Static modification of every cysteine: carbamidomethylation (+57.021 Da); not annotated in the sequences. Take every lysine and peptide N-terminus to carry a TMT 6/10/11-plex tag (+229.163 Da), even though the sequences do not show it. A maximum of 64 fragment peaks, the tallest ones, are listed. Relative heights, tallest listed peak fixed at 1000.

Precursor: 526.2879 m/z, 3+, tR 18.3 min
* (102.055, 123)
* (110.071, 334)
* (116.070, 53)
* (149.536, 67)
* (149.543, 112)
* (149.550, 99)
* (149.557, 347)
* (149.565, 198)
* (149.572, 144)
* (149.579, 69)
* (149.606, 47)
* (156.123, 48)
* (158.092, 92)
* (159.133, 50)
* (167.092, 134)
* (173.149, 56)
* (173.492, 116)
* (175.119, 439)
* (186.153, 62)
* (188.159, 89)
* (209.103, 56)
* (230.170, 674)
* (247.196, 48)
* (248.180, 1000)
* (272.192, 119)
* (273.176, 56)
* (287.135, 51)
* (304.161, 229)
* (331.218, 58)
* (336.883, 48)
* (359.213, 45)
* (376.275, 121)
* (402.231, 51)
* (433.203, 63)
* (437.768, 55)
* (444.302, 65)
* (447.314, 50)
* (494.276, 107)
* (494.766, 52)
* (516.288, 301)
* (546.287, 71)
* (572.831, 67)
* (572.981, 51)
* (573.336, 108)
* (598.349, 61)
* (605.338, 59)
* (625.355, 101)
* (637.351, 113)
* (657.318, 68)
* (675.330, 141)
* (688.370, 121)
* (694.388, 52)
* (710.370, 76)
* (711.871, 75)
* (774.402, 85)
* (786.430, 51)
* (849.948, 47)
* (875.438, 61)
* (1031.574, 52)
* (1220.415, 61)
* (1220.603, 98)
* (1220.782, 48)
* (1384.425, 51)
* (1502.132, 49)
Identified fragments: 102.06 = immonium E; 158.09 = y1-NH3; 175.12 = y1; 230.17 = tag ion; 287.14 = y2-NH3; 304.16 = y2; 402.23 = b5++; 433.20 = y3; 516.29 = b7++; 546.29 = y4; 572.83 = b8++; 598.35 = b3-NH3; 637.35 = b9++; 657.32 = y5-H2O; 675.33 = y5; 774.40 = y6; 786.43 = b5-NH3; 875.44 = y7; 1031.57 = b7
First choice: RQTSTVELEER
Estimated confidence: confident, 99%
Alternative assignments: none
Chemical formula: C62[13C]4H114N19[15N]O24; Calculated mass: 1575.8419 Da; Precursor error: -0.0 ppm; Intensity explained: 36%; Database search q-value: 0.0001; Residues whose order the peaks leave open: R1-S4

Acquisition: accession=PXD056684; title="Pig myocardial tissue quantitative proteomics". Source species: Sus scrofa domesticus. Recorded for this sample: strain: Large White; material: myocardial tissue. The protein sample was treated with trypsin for digestion. MS/MS on Orbitrap Fusion, fragmentation by HCD.